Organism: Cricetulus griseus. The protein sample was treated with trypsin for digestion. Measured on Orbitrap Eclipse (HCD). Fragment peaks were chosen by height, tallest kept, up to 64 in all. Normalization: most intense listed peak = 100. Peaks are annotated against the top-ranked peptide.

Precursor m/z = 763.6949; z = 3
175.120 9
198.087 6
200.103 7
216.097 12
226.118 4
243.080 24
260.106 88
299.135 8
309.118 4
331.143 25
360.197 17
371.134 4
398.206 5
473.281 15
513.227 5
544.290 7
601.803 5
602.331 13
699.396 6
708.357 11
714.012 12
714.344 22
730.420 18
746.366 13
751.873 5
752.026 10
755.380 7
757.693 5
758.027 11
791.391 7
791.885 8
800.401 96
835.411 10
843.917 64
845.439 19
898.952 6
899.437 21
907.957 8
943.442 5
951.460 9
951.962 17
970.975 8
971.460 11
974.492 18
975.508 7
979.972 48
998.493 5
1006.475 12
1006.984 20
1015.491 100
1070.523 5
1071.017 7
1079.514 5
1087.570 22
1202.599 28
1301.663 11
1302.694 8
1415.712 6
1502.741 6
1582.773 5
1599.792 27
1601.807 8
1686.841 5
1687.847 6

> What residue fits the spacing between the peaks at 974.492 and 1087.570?
Gap: 113.078 | Match: leucine or isoleucine (L/I) | Residue mass: 113.084

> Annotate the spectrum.
175.12 y(1) +R, 360.20 y(3) +GQ, 473.28 y(4) +I, 602.33 y(5) +E, 730.42 y(6) +K, 845.44 y(7) +D, 974.49 y(8) +E, 1087.57 y(9) +L, 544.29 y(9)++, 1202.60 y(10) +D, 601.80 y(10)++, 1301.66 y(11) +V, 1415.71 y(12) +N, 708.36 y(12)++, 1502.74 y(13) +S, 751.87 y(13)++, 1599.79 y(14) +P, 800.40 y(14)++, 1686.84 y(15) +S, 843.92 y(15)++, 907.96 y(16)++ +Q, 951.46 y(17)++ +S, 979.97 y(18)++ +G, 1015.49 y(19)++ +A, 1079.51 y(20)++ +Q, 260.11 b(2) +MQ, 331.14 b(3) +A, 1582.77 y(14)-NH3, 791.39 y(14)-H2O++, 791.89 y(14)-NH3++, 835.41 y(15)-NH3++, 898.95 y(16)-H2O++, 899.44 y(16)-NH3++, 970.98 y(18)-H2O++, 971.46 y(18)-NH3++, 1006.48 y(19)-H2O++, 1006.98 y(19)-NH3++, 1070.52 y(20)-H2O++, 1071.02 y(20)-NH3++, 243.08 b(2)-NH3, 371.13 b(4)-NH3, 757.69 parent-H2O+++, 758.03 parent-NH3+++, 198.09 int. SQ-H2O, 200.10 int. QA, 216.10 int. SQ, 299.14 int. PSN, 398.21 int. PSNV, 513.23 int. PSNVD, 951.96 y(17)++ 13C, 1687.85 y(15) 13C

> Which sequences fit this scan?
  MQAGSQSPSNVDLEDKEIGQR [99%]

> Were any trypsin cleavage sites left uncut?
1, after K16.

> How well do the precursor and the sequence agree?
The expected m/z is 763.6974, making the error -3.2 ppm.

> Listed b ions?
b2 and b3.

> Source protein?
182 kDa tankyrase-1-binding protein (Tnks1bp1, A0A9J7JM77), residues 1038 to 1058 (shared; other genes: 1).